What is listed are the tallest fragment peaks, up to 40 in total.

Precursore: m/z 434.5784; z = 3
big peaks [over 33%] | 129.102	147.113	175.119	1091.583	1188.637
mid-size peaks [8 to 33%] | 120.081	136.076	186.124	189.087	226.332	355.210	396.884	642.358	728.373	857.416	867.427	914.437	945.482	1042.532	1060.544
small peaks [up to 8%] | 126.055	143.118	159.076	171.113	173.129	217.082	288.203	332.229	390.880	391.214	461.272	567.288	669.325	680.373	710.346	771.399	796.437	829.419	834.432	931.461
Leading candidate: IPTRPFEEGKK, probability 99%
Precursor error: -0.4 ppm
Cleavages seen: 6 of 10
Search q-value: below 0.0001
Source protein: Golgi reassembly-stacking protein 2 (Gorasp2, Q9R064)
Residues: 202-212
Fragment annotation:
- 129.102: y1-18
- 1188.637: y10
- 147.113: y1
- 1091.583: y9
- 396.884: y10^3+
- 728.373: PTRPFE internal
- 120.081: imm F
- 355.210: PTR internal
- 332.229: y3
- 834.432: y7
- 461.272: y4

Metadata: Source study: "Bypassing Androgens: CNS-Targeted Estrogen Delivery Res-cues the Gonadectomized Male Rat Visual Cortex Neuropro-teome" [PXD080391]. The sample under study is from Rattus norvegicus. Sample conditions: strain: Brown Norway; material: visual cortex; treatment: orchiectomy. The peptides result from digestion with trypsin. Acquired on Orbitrap Exploris 480.